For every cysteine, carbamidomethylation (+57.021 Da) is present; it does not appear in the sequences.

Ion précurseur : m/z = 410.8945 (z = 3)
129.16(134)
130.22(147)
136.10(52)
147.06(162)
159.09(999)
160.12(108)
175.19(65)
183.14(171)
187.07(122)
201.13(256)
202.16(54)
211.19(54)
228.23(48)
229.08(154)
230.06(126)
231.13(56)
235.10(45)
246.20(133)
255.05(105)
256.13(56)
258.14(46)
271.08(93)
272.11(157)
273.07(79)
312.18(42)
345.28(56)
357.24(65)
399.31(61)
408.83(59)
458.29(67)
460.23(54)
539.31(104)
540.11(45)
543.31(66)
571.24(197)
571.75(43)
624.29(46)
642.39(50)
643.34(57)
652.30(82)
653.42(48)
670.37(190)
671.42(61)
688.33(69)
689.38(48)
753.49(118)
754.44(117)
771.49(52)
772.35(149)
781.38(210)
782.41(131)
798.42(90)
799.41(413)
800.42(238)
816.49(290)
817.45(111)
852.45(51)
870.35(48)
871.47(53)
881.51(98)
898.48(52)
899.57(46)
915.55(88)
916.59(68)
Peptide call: SVEVGDRLEVK
Confidence: very high, 99%
Not ruled out: nothing close
PTMs: none | Monoisotopic mass: 1229.6616 Da | Share of listed intensity explained: 41% | Neutral mass: 1229.662 Da
Peak annotations: [(147.06, "y1"), (246.20, "y2"), (816.49, "y7"), (408.83, "y7^2+"), (915.55, "y8"), (458.29, "y8^2+"), (187.07, "b2"), (129.16, "y1-H2O"), (229.08, "y2-NH3"), (357.24, "y3-H2O"), (799.41, "y7-NH3"), (159.09, "a2"), (800.42, "y7-NH3 isotope"), (817.45, "y7 isotope")]

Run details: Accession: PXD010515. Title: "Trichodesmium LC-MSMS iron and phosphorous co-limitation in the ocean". The sample was prepared from Trichodesmium erythraeum IMS101. Digestion enzyme: trypsin. The mass spectrometer was Orbitrap Fusion. Low-resolution MS/MS; allow 0.5 m/z on fragment masses.